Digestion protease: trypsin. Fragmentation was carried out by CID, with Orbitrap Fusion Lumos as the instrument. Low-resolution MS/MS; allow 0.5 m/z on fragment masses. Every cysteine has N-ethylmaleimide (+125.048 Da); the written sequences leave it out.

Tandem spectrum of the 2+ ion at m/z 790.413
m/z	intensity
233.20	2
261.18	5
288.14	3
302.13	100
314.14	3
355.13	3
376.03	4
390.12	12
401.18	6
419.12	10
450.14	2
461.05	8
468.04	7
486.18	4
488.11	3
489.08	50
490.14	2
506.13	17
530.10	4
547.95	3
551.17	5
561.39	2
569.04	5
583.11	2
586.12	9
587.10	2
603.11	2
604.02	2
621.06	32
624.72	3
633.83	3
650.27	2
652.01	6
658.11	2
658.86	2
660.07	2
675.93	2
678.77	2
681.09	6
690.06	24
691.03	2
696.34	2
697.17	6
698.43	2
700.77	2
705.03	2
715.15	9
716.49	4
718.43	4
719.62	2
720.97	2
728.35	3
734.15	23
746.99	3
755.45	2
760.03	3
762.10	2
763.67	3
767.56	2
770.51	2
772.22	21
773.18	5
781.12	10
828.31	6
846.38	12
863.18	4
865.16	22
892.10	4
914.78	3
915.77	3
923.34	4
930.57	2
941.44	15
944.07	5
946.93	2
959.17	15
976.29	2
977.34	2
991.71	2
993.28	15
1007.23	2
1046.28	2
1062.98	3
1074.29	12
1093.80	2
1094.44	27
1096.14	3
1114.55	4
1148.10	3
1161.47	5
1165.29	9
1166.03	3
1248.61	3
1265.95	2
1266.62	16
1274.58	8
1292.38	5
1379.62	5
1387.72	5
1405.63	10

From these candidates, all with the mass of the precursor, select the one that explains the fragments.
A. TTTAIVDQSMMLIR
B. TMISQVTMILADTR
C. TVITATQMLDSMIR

Select C (TVITATQMLDSMIR). Count of matched b and y ions: 8 for A, 7 for B and 25 for C.

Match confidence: confident, 99%
Ions assigned: 489.08 -> y4-17, 621.06 -> y5, 1094.44 -> y9, 690.06 -> y12^2, 734.15 -> y6, 865.16 -> y7, 506.13 -> y4, 1266.62 -> y11, 959.17 -> b9, 993.28 -> y8, 941.44 -> b9-18, 846.38 -> b8, 1074.29 -> b10, 419.12 -> y3, 781.12 -> parent-18^2, 1405.63 -> b13, 1165.29 -> y10, 715.15 -> b7, 468.04 -> b5-18, 697.17 -> b7-18, 828.31 -> b8-18, 1161.47 -> b11, 569.04 -> b6-18, 1379.62 -> y12, 1292.38 -> b12, 486.18 -> b5, 288.14 -> y2, 314.14 -> b3, 603.11 -> y5-18, 976.29 -> y8-17, 490.14 -> y4-17 isotope